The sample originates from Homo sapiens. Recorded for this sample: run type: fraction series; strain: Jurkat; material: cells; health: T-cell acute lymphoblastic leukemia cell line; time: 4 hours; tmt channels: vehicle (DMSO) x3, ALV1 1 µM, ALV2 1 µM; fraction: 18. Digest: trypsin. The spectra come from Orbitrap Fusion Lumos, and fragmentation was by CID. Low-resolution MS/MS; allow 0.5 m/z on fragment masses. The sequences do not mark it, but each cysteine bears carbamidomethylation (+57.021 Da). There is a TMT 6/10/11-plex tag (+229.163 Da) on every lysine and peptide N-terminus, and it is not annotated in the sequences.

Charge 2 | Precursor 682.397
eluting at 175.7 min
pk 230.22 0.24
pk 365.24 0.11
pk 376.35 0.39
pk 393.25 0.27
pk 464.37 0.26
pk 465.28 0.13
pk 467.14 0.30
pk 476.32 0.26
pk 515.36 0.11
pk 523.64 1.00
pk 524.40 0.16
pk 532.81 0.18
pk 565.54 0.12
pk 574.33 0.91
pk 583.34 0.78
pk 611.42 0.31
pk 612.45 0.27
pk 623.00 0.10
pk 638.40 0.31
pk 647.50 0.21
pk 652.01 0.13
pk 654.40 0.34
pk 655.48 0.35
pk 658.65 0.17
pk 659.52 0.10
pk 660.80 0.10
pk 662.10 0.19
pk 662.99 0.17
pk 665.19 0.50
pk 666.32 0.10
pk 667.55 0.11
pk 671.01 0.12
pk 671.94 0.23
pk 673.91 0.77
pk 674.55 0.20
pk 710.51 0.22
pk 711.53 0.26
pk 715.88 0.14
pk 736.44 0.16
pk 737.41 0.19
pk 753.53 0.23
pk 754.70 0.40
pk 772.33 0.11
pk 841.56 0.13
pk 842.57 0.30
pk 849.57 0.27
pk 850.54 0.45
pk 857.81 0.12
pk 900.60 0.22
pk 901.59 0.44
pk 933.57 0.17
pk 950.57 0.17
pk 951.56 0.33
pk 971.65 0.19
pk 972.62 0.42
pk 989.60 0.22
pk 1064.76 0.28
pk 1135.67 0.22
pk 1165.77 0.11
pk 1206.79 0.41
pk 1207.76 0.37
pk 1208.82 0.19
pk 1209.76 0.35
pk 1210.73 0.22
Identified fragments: y1 = 376.35; y3 = 654.40; y4 = 753.53; y5 = 900.60; y6 = 971.65; b1 = 393.25; b2 = 464.37; b3 = 611.42; b4 = 710.51; b5 = 841.56; a1 = 365.24; a3 = 583.34
Candidate sequences:
#1 YAFVMFK - 0.99
Calculated monoisotopic mass: 1362.7776 Da | Intensity explained: 20% | Bonds covered: 6 of 6 | Species: Homo sapiens | Residues the ladder does not order: none